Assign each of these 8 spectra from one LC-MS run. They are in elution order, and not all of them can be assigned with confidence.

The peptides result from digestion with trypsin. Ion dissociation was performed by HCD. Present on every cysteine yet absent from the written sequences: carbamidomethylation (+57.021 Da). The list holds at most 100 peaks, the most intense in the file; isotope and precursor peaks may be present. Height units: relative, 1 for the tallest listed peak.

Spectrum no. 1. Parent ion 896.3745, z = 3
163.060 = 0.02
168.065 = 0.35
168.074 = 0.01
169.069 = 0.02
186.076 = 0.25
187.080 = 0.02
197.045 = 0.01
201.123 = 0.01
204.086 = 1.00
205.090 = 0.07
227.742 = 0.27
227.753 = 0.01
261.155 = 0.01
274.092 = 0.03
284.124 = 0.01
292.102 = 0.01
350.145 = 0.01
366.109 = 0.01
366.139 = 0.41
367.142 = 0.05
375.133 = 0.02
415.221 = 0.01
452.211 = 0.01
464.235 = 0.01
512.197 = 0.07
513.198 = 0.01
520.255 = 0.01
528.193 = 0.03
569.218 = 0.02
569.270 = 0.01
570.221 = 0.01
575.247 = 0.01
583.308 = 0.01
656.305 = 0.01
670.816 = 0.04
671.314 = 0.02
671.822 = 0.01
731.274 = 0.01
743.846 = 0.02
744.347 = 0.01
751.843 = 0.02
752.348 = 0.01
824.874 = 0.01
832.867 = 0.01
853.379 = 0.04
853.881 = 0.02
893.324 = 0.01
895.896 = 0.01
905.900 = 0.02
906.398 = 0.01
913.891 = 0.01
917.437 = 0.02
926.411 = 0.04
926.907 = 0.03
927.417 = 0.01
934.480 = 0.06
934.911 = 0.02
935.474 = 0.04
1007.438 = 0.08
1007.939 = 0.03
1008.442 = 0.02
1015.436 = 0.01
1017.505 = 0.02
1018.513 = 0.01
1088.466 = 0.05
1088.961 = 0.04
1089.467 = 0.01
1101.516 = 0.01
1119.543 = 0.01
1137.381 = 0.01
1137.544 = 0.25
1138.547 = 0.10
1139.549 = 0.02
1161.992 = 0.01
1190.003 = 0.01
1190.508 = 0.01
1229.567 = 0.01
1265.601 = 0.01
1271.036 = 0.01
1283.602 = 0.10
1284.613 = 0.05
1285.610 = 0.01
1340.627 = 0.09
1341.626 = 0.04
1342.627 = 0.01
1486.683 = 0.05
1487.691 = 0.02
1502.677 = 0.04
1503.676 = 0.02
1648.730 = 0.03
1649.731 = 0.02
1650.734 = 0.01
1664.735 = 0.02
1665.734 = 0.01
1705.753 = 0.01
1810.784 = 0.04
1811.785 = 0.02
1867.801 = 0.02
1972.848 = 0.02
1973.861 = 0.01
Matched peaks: 168.065 (HexNAc-2H2O oxonium), 169.069 (HexNAc-2H2O oxonium isotope), 186.076 (HexNAc-H2O oxonium), 187.080 (HexNAc-H2O oxonium isotope), 204.086 (HexNAc oxonium), 205.090 (HexNAc oxonium isotope), 261.155 (y2), 366.139 (HexHexNAc oxonium), 367.142 (HexHexNAc oxonium isotope), 375.133 (internal-VDC), 512.197 (HexHexNAcFuc oxonium), 513.198 (HexHexNAcFuc oxonium isotope), 520.255 (y4), 528.193 (Hex2HexNAc oxonium), 569.270 (Y1^2), 670.816 (Y2^2), 671.314 (Y2^2 isotope), 743.846 (Y2+Fuc^2), 744.347 (Y2+Fuc^2 isotope), 751.843 (Y3^2), 752.348 (Y3^2 isotope), 913.891 (Y5^2), 934.480 (Y0), 1137.544 (Y1), 1138.547 (Y1 isotope), 1139.549 (Y1 2nd isotope), 1283.602 (Y1+Fuc), 1284.613 (Y1+Fuc isotope), 1285.610 (Y1+Fuc 2nd isotope), 1340.627 (Y2), 1341.626 (Y2 isotope), 1342.627 (Y2 2nd isotope), 1486.683 (Y2+Fuc), 1487.691 (Y2+Fuc isotope), 1502.677 (Y3), 1503.676 (Y3 isotope), 1664.735 (Y4), 1665.734 (Y4 isotope)
Peptide candidates: {"LSVDCVNK plus an N-glycan near 1753 Da; its composition is open": "good, 90%"}

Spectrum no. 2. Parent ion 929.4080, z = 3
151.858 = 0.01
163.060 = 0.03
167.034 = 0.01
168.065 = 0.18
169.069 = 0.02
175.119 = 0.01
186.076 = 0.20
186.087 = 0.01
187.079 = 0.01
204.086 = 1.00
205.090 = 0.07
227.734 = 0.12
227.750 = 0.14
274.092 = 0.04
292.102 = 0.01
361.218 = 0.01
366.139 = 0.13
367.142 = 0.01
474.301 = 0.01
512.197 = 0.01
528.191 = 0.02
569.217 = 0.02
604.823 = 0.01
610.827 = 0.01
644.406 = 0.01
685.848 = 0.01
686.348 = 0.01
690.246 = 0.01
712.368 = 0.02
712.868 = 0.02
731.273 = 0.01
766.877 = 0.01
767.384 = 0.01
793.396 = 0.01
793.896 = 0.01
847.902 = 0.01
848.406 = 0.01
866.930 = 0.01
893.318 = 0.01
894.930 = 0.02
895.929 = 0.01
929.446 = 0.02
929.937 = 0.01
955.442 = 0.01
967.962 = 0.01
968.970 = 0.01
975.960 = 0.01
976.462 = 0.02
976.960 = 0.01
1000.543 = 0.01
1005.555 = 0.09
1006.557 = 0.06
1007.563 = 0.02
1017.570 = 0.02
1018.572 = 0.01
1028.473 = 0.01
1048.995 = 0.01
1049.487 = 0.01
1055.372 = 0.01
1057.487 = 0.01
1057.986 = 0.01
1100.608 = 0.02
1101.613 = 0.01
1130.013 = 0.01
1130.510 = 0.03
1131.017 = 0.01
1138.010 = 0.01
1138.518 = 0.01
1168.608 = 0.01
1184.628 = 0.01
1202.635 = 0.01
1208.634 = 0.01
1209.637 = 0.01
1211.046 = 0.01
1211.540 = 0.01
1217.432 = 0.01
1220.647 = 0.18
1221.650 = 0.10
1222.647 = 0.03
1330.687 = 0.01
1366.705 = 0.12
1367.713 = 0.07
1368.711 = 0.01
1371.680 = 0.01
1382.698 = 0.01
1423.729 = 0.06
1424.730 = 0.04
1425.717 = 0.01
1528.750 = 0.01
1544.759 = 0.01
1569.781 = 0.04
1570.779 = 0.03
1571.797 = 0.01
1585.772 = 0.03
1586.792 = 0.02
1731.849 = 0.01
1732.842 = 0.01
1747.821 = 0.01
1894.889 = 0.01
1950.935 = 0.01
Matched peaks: 168.065 (HexNAc-2H2O oxonium), 169.069 (HexNAc-2H2O oxonium isotope), 175.119 (y1), 186.076 (HexNAc-H2O oxonium), 187.079 (HexNAc-H2O oxonium isotope), 204.086 (HexNAc oxonium), 205.090 (HexNAc oxonium isotope), 361.218 (y3), 366.139 (HexHexNAc oxonium), 367.142 (HexHexNAc oxonium isotope), 528.191 (Hex2HexNAc oxonium), 712.368 (Y2^2), 712.868 (Y2^2 isotope), 1017.570 (Y0), 1018.572 (Y0 isotope), 1220.647 (Y1), 1221.650 (Y1 isotope), 1222.647 (Y1 2nd isotope), 1366.705 (Y1+Fuc), 1367.713 (Y1+Fuc isotope), 1368.711 (Y1+Fuc 2nd isotope), 1423.729 (Y2), 1424.730 (Y2 isotope), 1569.781 (Y2+Fuc), 1570.779 (Y2+Fuc isotope), 1585.772 (Y3)
Peptide candidates: {"AN[Glycan:HexNAc4Hex5Fuc1]STGILSVR": "good, 90%"}
Theoretical neutral mass: 2785.2010 Da | Bonds covered: 2 of 9 | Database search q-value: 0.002

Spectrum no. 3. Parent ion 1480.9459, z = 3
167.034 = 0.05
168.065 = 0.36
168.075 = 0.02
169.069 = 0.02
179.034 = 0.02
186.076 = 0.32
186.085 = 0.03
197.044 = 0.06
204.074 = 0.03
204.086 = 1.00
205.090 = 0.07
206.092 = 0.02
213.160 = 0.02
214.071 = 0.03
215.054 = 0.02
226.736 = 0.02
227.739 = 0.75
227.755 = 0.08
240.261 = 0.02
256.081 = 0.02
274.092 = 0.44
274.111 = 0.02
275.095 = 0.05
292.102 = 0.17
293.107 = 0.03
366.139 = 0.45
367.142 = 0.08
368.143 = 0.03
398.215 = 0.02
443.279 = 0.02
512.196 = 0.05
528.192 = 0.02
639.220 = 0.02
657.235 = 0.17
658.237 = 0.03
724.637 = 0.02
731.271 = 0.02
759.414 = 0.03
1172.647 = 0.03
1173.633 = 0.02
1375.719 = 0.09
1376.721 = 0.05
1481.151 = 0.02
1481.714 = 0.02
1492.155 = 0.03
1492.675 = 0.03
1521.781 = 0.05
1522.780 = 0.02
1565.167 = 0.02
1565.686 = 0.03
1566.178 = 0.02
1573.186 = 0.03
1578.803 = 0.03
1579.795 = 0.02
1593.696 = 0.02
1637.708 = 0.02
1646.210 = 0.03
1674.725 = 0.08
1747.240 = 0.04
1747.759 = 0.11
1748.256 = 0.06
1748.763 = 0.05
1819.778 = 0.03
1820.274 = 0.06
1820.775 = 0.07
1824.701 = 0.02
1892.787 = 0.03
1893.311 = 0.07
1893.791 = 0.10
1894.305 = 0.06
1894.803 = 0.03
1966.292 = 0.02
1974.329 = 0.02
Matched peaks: 168.065 (HexNAc-2H2O oxonium), 169.069 (HexNAc-2H2O oxonium isotope), 186.076 (HexNAc-H2O oxonium), 204.086 (HexNAc oxonium), 205.090 (HexNAc oxonium isotope), 206.092 (HexNAc oxonium 2nd isotope), 213.160 (b2), 274.092 (NeuAc-H2O oxonium), 275.095 (NeuAc-H2O oxonium isotope), 292.102 (NeuAc oxonium), 293.107 (NeuAc oxonium isotope), 366.139 (HexHexNAc oxonium), 367.142 (HexHexNAc oxonium isotope), 368.143 (HexHexNAc oxonium 2nd isotope), 398.215 (y3), 512.196 (HexHexNAcFuc oxonium), 528.192 (Hex2HexNAc oxonium), 657.235 (HexHexNAcNeuAc oxonium), 658.237 (HexHexNAcNeuAc oxonium isotope), 759.414 (y6), 1172.647 (Y0), 1375.719 (Y1), 1376.721 (Y1 isotope), 1521.781 (Y1+Fuc), 1522.780 (Y1+Fuc isotope), 1578.803 (Y2), 1579.795 (Y2 isotope)
Peptide candidates: {"LVNSTFLHNK plus an N-glycan near 3268 Da; its composition is open": "good, 90%"}

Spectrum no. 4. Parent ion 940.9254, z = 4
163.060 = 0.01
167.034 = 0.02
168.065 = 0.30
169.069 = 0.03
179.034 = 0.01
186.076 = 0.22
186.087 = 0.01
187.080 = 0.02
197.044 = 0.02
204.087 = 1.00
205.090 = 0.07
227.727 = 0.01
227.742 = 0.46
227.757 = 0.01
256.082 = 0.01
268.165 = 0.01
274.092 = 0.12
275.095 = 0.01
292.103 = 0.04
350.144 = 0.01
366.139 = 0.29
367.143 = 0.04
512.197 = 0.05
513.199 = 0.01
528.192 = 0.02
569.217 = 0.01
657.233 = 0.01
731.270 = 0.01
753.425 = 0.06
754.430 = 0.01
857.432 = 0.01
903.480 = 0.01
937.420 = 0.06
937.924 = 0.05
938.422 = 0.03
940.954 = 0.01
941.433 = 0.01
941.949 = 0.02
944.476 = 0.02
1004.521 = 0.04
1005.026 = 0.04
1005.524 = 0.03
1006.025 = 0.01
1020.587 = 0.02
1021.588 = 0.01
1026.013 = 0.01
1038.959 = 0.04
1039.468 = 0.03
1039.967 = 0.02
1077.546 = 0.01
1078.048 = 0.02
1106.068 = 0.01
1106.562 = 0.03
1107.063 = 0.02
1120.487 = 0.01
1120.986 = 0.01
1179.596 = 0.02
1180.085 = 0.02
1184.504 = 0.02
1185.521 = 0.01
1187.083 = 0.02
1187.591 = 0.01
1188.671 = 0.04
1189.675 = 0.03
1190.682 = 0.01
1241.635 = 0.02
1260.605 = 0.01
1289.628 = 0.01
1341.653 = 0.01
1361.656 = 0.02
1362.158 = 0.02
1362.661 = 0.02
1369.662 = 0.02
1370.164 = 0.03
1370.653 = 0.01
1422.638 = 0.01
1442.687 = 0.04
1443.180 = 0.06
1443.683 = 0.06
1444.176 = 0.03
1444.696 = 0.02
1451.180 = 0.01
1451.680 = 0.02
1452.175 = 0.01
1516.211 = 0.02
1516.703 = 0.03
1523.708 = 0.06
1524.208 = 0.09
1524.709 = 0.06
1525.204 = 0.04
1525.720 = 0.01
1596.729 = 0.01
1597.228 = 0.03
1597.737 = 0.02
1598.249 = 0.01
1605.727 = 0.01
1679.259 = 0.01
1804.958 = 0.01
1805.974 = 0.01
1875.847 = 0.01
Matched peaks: none
Peptide candidates: none found

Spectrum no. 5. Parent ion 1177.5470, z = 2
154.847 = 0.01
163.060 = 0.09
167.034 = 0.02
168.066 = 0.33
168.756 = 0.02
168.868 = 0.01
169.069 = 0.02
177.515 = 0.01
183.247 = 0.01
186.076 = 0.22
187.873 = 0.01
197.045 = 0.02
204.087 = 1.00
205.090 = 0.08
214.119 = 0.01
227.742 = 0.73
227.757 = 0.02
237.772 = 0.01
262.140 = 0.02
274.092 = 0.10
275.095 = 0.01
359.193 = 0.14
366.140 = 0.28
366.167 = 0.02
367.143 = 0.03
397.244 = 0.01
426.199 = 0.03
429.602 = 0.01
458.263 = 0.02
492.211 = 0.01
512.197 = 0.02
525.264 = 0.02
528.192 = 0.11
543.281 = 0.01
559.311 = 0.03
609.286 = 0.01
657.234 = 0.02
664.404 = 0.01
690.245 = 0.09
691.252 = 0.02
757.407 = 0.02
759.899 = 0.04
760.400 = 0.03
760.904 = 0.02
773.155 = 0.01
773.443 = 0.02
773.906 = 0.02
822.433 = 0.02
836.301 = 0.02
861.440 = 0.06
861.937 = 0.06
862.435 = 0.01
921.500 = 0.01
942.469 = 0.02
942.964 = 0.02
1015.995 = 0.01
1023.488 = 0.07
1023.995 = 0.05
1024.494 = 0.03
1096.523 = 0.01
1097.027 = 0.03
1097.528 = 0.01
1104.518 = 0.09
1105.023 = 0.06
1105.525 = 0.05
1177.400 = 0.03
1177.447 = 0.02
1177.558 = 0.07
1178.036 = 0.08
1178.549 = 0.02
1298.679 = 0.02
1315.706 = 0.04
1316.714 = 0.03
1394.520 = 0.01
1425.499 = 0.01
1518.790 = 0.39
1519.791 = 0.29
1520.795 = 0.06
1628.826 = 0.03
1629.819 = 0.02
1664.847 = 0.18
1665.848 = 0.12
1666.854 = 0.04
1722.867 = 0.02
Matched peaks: 168.066 (HexNAc-2H2O oxonium), 169.069 (HexNAc-2H2O oxonium isotope), 186.076 (HexNAc-H2O oxonium), 204.087 (HexNAc oxonium), 205.090 (HexNAc oxonium isotope), 214.119 (b2), 262.140 (y2), 359.193 (y3), 366.140 (HexHexNAc oxonium), 367.143 (HexHexNAc oxonium isotope), 426.199 (b4-H2O), 458.263 (y4), 512.197 (HexHexNAcFuc oxonium), 525.264 (b5-H2O), 528.192 (Hex2HexNAc oxonium), 543.281 (b5), 559.311 (y5), 757.407 (b7), 759.899 (Y1^2), 760.400 (Y1^2 isotope), 760.904 (Y1^2 2nd isotope), 773.443 (y7), 861.440 (Y2^2), 861.937 (Y2^2 isotope), 862.435 (Y2^2 2nd isotope), 942.469 (Y3^2), 942.964 (Y3^2 isotope), 1023.488 (Y4^2), 1023.995 (Y4^2 isotope), 1024.494 (Y4^2 2nd isotope), 1104.518 (Y5^2), 1105.023 (Y5^2 isotope), 1105.525 (Y5^2 2nd isotope), 1315.706 (Y0), 1316.714 (Y0 isotope), 1518.790 (Y1), 1519.791 (Y1 isotope), 1520.795 (Y1 2nd isotope), 1664.847 (Y1+Fuc), 1665.848 (Y1+Fuc isotope), 1666.854 (Y1+Fuc 2nd isotope)
Peptide candidates: {"VN[Glycan:HexNAc2Hex3Fuc1]ETVTITVPDK": "good, 90%"}
Theoretical neutral mass: 2353.0782 Da | Bonds covered: 6 of 11 | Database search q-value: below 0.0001

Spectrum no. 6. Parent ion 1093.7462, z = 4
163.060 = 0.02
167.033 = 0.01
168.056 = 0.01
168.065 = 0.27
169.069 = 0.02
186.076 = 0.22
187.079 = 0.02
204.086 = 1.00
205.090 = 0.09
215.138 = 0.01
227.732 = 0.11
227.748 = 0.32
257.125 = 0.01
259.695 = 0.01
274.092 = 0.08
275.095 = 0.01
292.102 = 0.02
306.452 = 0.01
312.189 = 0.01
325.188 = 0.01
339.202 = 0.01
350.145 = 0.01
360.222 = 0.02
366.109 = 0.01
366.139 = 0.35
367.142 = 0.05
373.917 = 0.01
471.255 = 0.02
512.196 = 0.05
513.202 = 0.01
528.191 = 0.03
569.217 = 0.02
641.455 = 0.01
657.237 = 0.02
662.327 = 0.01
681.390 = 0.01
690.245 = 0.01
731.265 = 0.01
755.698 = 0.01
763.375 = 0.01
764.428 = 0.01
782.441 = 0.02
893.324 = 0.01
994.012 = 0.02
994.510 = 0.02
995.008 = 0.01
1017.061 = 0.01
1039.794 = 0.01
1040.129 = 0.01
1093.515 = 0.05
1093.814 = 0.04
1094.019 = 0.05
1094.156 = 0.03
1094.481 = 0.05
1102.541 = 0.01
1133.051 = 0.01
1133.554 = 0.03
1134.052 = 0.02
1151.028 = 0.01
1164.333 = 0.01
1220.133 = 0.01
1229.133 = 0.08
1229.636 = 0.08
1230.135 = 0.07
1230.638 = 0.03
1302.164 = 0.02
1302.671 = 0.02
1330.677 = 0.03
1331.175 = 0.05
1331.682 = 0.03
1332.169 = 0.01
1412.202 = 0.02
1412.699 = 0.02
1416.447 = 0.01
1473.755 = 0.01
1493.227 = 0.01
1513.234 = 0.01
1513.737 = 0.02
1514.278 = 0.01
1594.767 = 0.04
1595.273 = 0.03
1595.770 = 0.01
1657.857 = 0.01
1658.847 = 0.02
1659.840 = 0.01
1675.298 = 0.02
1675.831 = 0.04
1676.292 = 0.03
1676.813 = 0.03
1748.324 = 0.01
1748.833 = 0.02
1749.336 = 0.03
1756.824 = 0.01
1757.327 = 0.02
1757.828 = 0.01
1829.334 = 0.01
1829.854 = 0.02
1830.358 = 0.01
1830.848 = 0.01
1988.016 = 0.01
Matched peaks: 168.065 (HexNAc-2H2O oxonium), 169.069 (HexNAc-2H2O oxonium isotope), 186.076 (HexNAc-H2O oxonium), 187.079 (HexNAc-H2O oxonium isotope), 204.086 (HexNAc oxonium), 205.090 (HexNAc oxonium isotope), 215.138 (internal-LT), 257.125 (internal-QQ), 312.189 (internal-PLT), 325.188 (b3-H2O), 339.202 (internal-QPL), 366.139 (HexHexNAc oxonium), 367.142 (HexHexNAc oxonium isotope), 471.255 (b4), 512.196 (HexHexNAcFuc oxonium), 513.202 (HexHexNAcFuc oxonium isotope), 528.191 (Hex2HexNAc oxonium), 662.327 (y5), 763.375 (y6), 782.441 (b7), 1229.133 (Y1^2), 1229.636 (Y1^2 isotope), 1230.135 (Y1^2 2nd isotope), 1230.638 (Y1^2 3rd isotope), 1302.164 (Y1+Fuc^2), 1302.671 (Y1+Fuc^2 isotope), 1330.677 (Y2^2), 1331.175 (Y2^2 isotope), 1331.682 (Y2^2 2nd isotope)
Peptide candidates: {"ITQQPLTPASQVNLTCQVQK plus an N-glycan near 2118 Da; its composition is open": "good, 90%"}

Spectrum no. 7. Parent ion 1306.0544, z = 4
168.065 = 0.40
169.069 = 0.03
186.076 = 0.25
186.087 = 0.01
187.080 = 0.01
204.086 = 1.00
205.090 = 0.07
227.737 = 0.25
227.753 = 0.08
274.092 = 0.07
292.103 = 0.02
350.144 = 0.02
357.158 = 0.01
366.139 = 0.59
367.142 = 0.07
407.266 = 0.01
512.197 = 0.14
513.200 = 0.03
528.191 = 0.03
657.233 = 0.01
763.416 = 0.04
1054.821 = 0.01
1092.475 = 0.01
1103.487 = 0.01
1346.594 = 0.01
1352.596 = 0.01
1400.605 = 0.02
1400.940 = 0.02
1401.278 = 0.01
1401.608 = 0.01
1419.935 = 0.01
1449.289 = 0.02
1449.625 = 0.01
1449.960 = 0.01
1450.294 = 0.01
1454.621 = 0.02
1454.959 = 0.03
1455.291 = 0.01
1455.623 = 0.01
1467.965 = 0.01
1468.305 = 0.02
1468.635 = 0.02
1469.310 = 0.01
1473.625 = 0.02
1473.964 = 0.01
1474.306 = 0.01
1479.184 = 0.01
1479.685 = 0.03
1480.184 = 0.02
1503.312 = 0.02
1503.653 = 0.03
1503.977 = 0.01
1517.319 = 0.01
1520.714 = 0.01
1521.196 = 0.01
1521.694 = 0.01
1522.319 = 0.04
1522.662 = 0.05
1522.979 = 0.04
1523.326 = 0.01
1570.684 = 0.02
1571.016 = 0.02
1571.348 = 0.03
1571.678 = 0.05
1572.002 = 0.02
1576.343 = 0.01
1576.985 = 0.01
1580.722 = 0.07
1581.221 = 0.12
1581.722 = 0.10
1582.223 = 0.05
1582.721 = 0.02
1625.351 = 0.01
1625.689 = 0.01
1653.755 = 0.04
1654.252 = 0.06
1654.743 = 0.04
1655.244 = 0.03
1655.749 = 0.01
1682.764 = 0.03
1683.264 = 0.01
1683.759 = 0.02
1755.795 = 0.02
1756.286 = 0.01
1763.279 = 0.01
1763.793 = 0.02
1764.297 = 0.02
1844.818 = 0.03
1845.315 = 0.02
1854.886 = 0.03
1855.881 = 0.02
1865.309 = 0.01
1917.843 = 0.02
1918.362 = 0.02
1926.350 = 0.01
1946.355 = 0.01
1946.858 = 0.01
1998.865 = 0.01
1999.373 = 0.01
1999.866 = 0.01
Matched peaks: none
Peptide candidates: no confident match

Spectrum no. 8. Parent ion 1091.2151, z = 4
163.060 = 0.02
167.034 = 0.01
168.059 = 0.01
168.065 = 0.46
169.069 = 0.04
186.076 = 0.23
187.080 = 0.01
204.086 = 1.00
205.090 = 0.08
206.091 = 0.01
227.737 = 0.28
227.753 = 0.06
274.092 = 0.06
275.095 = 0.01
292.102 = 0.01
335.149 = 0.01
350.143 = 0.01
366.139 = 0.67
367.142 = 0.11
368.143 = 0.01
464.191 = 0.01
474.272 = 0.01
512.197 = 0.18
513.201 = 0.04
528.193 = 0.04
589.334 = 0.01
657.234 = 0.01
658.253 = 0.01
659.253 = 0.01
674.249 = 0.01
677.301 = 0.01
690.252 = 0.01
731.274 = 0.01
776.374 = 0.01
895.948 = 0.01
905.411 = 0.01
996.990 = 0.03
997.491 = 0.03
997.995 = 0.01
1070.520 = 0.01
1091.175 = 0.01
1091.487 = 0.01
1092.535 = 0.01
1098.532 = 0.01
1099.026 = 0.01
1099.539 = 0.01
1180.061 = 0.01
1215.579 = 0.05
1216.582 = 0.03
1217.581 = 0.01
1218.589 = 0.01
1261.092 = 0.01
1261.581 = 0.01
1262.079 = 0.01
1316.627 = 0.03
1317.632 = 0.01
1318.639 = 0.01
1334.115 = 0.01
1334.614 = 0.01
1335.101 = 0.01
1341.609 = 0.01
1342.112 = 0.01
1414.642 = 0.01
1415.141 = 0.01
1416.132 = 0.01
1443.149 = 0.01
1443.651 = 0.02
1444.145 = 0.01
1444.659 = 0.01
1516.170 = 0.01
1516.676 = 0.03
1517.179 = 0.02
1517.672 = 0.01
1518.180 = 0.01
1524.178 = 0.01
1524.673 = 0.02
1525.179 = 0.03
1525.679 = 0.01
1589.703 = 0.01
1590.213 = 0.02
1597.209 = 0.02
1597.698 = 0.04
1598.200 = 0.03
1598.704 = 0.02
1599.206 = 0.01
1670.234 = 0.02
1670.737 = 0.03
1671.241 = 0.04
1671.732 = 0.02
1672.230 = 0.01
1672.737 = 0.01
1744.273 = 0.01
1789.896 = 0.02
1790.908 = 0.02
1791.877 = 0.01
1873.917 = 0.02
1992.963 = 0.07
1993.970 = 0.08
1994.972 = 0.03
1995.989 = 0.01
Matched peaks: 168.065 (HexNAc-2H2O oxonium), 169.069 (HexNAc-2H2O oxonium isotope), 186.076 (HexNAc-H2O oxonium), 187.080 (HexNAc-H2O oxonium isotope), 204.086 (HexNAc oxonium), 205.090 (HexNAc oxonium isotope), 274.092 (NeuAc-H2O oxonium), 275.095 (NeuAc-H2O oxonium isotope), 292.102 (NeuAc oxonium), 335.149 (y2), 366.139 (HexHexNAc oxonium), 367.142 (HexHexNAc oxonium isotope), 368.143 (HexHexNAc oxonium 2nd isotope), 464.191 (y3), 512.197 (HexHexNAcFuc oxonium), 513.201 (HexHexNAcFuc oxonium isotope), 528.193 (Hex2HexNAc oxonium), 657.234 (HexHexNAcNeuAc oxonium), 677.301 (y5), 776.374 (y6), 905.411 (y7), 996.990 (Y1^2), 997.491 (Y1^2 isotope), 997.995 (Y1^2 2nd isotope), 1215.579 (y10), 1216.582 (y10 isotope), 1217.581 (y10 2nd isotope), 1218.589 (y10 3rd isotope), 1316.627 (y11), 1317.632 (y11 isotope), 1318.639 (y11 2nd isotope), 1789.896 (Y0), 1790.908 (Y0 isotope), 1992.963 (Y1), 1993.970 (Y1 isotope), 1994.972 (Y1 2nd isotope), 1995.989 (Y1 3rd isotope)
Peptide candidates: {"FLNVTPNVEVNVECR plus an N-glycan near 2571 Da; its composition is open, taking the precursor as the M+1 isotope peak": "good, 90%"}